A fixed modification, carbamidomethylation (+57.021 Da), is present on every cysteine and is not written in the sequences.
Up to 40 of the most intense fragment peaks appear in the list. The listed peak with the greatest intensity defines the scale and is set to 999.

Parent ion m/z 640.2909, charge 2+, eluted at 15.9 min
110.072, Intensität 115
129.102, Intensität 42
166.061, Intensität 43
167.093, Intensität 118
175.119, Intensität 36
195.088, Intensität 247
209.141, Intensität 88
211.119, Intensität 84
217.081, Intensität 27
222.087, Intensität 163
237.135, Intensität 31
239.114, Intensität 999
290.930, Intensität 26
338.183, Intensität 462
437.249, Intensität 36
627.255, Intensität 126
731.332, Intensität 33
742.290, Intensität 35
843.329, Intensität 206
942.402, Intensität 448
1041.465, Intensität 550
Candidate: THVVTDEYCR, probability 0.99
PTMs: only the fixed ones
Molecular formula: C53H82N16O19S
Calculated mass: 1278.5663 Da
Error: +0.8 ppm
Bond coverage: 6 of 9
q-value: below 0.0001
Species: Paracoccus denitrificans
Order not shown by the fragments: T1-H2, E7-C9
Fragment ions: 110.072 [immonium H] | 175.119 [y1] | 209.141 [internal-HV-CO] | 211.119 [a2] | 217.081 [internal-TD] | 237.135 [internal-HV] | 239.114 [b2] | 338.183 [b3] | 437.249 [b4] | 627.255 [y4] | 742.290 [y5] | 843.329 [y6] | 942.402 [y7] | 1041.465 [y8]

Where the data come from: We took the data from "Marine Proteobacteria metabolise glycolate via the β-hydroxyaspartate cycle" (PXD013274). Species: Paracoccus denitrificans PD1222. Experimental condition: strain: PD1222; material: cells; time: mid-exponential phase; extract: SDS lysate, tryptic peptides (SP3). Protease for the digest: trypsin. Data were collected on Q Exactive.